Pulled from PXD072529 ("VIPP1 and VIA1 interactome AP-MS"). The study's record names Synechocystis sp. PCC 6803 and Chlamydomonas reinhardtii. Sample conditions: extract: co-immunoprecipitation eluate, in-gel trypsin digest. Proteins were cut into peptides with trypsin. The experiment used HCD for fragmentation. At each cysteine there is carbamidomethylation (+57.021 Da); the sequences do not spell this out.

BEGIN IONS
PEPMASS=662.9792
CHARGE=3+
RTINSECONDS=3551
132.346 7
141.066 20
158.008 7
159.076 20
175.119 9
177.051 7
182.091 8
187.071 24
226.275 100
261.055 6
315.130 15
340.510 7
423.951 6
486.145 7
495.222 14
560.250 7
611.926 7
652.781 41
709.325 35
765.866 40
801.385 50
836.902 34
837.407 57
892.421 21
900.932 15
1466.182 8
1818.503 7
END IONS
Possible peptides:
1) GEQAALIWEGNDENERR 0.99
Formula: C82H127N27O31
Monoisotopic mass: 1985.9191 Da
Explained intensity: 65%
From protein: Acetyl-coenzyme A synthetase (CHLRE_07g353450v5, A8JFR9)
What each peak is: 159.076 is a2; 175.119 is y1; 187.071 is b2; 315.130 is b3; 495.222 is y8^2; 652.781 is y10^2; 709.325 is y11^2; 765.866 is y12^2; 801.385 is y13^2; 836.902 is y14^2; 837.407 is y14^2 M+1; 892.421 is y15-NH3^2; 900.932 is y15^2